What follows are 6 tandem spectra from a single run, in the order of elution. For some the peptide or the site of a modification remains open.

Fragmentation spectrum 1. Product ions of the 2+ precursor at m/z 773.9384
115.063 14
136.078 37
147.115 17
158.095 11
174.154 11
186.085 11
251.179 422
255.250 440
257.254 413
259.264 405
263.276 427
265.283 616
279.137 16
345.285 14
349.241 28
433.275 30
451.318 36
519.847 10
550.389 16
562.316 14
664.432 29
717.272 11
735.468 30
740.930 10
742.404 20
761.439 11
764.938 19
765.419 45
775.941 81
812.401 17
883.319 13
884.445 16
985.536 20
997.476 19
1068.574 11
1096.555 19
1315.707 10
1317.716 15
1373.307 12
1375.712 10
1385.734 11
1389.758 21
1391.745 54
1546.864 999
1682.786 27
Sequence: [TMTpro]-QESYANVK[TMTpro]
Est. probability: 80%
Could also be: none
What each peak is: Imm-Y 136.078, b1 433.275, y1 451.318, y2 550.389, b2 562.316, y3 664.432, y4 735.468, precursor-18^2 764.938, precursor-17^2 765.419, b4 812.401, b6 997.476, b7 1096.555, precursor 1546.864

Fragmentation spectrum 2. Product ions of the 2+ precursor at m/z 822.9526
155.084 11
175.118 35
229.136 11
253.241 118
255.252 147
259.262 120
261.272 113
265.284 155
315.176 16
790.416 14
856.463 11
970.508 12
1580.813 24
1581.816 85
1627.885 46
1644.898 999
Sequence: [TMTpro]-QLENGPNTQLAR
Est. probability: 90%
Could also be: none
What each peak is: y1 175.118, y8 856.463, y9 970.508, precursor 1644.898

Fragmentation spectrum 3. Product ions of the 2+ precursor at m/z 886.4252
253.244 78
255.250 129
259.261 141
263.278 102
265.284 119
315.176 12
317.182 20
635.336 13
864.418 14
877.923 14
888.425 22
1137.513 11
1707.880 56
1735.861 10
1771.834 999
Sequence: [TMTpro]-ASGDTGAGC[Carbamidomethyl]WSVSGR
Est. probability: 60%
Could also be: none
What each peak is: b4 635.336, precursor-17^2 877.923, y11 1137.513, precursor 1771.834

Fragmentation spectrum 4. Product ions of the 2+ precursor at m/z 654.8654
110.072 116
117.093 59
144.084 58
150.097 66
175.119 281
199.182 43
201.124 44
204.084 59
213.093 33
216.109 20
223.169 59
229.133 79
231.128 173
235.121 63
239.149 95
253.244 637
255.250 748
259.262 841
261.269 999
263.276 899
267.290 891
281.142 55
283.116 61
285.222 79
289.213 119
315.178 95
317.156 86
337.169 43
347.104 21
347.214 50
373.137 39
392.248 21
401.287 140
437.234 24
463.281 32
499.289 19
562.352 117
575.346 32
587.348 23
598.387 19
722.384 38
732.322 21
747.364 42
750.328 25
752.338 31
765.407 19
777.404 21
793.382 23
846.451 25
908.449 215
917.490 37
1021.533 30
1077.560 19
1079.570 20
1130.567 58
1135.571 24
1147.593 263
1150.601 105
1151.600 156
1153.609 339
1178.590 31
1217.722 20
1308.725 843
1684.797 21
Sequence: [TMTpro]-SAVC[Carbamidomethyl]ADIIR
Est. probability: 85%
Could also be: none
What each peak is: y1 175.119, b1 392.248, y3 401.287, b2 463.281, y4-17 499.289, b3 562.352, y5 587.348, b4 722.384, y7 846.451, b6 908.449, y8 917.490, b7 1021.533, precursor 1308.725

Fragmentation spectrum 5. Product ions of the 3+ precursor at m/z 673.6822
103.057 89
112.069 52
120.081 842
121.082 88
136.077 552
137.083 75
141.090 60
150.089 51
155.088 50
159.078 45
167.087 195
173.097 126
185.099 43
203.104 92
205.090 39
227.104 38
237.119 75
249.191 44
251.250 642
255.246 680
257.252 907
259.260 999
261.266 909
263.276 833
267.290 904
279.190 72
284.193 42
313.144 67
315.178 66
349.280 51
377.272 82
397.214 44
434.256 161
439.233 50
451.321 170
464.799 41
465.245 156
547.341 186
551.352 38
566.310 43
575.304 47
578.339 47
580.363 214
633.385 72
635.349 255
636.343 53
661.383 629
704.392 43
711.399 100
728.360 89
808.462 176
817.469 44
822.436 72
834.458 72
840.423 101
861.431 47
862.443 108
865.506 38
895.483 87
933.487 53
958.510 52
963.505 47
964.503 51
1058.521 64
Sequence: [TMTpro]-ELNFSS[Dehydrated]AEQM[Oxidation]EK[TMTpro]
Est. probability: 50%
Could also be: [TMTpro]-ELNFSSAE[Dehydrated]QM[Oxidation]EK[TMTpro], probability 35%; [TMTpro]-ELNFS[Dehydrated]SAEQM[Oxidation]EK[TMTpro], probability 5%
Same sequence; the site is what is uncertain.
What each peak is for the leading candidate: Imm-F 120.081, b1 434.256, y1 451.321, b2 547.341, y2 580.363, a3 633.385, b3 661.383, b5 895.483, b6 964.503

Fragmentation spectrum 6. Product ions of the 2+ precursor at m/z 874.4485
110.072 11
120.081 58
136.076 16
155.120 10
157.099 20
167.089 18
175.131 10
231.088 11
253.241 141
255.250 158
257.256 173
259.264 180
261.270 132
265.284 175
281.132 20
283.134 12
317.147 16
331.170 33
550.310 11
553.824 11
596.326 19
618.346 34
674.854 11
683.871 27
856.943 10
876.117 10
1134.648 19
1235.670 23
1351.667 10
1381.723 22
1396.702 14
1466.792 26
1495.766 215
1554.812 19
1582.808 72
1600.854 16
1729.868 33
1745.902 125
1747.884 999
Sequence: [TMTpro]-DRLSASSLTMESF
Est. probability: 55%
Could also be: none
What each peak is: Imm-F 120.081, b9^2 618.346, b10-18^2 674.854, b10^2 683.871, b8 1134.648, b9 1235.670, b11 1495.766, a12 1554.812, b12 1582.808, precursor 1747.884

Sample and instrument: The biological source of the sample is Cricetulus griseus. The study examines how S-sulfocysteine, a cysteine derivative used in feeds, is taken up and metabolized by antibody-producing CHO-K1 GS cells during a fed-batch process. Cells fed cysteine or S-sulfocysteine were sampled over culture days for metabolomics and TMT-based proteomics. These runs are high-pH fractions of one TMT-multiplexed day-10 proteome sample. Recorded for this sample: run type: fraction series; strain: CHO-K1 GS; material: cells; extract: tryptic peptides, high pH reversed-phase fraction; fraction: fraction 2. Proteolytic enzyme: trypsin. For these measurements the instrument was timsTOF Pro.